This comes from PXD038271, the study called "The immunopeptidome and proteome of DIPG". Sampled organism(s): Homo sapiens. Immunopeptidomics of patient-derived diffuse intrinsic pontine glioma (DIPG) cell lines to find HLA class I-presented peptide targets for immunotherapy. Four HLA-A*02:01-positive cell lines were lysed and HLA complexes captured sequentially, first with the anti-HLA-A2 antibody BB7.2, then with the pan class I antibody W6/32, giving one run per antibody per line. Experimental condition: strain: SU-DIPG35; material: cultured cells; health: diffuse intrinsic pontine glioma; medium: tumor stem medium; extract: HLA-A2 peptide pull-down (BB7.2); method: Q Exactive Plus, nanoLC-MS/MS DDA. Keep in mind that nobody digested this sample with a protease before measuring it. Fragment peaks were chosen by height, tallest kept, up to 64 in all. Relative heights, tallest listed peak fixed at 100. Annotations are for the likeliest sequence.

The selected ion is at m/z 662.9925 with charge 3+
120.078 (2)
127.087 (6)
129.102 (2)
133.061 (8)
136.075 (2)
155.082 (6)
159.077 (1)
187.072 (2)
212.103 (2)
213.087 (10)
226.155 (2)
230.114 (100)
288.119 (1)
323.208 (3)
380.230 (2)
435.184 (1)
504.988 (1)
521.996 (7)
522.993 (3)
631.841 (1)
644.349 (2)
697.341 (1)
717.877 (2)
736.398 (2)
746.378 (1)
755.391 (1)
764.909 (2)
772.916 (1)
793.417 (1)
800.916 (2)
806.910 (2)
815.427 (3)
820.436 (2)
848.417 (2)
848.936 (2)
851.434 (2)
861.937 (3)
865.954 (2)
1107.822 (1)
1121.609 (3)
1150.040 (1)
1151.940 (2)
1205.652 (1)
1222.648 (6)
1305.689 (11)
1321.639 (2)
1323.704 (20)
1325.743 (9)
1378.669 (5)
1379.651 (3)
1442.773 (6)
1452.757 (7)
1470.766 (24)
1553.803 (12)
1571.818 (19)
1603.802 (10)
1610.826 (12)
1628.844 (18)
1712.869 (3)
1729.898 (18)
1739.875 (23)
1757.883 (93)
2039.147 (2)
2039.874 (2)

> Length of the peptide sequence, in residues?
A total of 20 residues.

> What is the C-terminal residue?
Asparagine, written N.

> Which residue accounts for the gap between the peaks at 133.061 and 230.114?
With a residue mass of 97.053, proline (P) matches the gap of 97.053.

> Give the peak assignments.
133.06 -> y1 +N | 230.11 -> y2 +P | 155.08 -> b2 +GP | 380.23 -> b4 +PK | 1121.61 -> b12 | 1222.65 -> b13 +T | 1323.70 -> b14 +T | 1470.77 -> b15 +F | 1571.82 -> b16 +T | 1628.84 -> b17 +G | 1757.88 -> b18 +E | 212.10 -> y2-H2O | 213.09 -> y2-NH3 | 1305.69 -> b14-H2O | 1452.76 -> b15-H2O | 1553.80 -> b16-H2O | 1610.83 -> b17-H2O | 1739.88 -> b18-H2O | 127.09 -> a2 | 1442.77 -> a15 | 1729.90 -> a18 | 159.08 -> internal AS | 187.07 -> internal GE | 226.16 -> internal PK | 288.12 -> internal TGE | 323.21 -> internal PPK

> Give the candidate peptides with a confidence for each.
1. GPPKGPSRASSVTTFTGEPN (confidence 0.99)